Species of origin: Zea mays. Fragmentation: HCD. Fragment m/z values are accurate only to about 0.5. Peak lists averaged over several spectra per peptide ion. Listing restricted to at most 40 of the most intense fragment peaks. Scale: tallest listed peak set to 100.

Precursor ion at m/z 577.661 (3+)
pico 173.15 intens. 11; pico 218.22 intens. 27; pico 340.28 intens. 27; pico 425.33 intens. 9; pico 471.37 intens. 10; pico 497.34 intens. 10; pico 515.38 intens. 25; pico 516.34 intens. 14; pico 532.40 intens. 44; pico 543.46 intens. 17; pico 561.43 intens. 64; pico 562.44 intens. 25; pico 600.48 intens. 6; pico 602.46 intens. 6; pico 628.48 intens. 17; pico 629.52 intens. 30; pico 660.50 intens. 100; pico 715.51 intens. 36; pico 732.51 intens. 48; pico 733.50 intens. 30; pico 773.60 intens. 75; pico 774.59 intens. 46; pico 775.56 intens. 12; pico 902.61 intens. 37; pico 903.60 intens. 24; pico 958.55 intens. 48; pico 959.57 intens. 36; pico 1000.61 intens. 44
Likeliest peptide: KFQQLSPEIVEITAK
Est. probability: 99%
Not ruled out: none found
Molecular formula: C79H131N19O24; Theoretical neutral mass: 1729.9614 Da; Share of listed intensity explained: 77%; Cleavages seen: 7 of 14; Order not fixed by the main ion series: K1-Q4, L5-S6, E11-T13, A14-K15
Matched peaks: 218.22 -> y2 | 515.38 -> b4-NH3 | 532.40 -> b4 | 543.46 -> y5-H2O | 561.43 -> y5 | 562.44 -> y5 M+1 | 600.48 -> y11++ | 628.48 -> b5-NH3 | 660.50 -> y6 | 715.51 -> b6-NH3 | 732.51 -> b6 | 773.60 -> y7 | 774.59 -> y7 M+1 | 902.61 -> y8 | 903.60 -> y8 M+1 | 958.55 -> b8 | 959.57 -> b8 M+1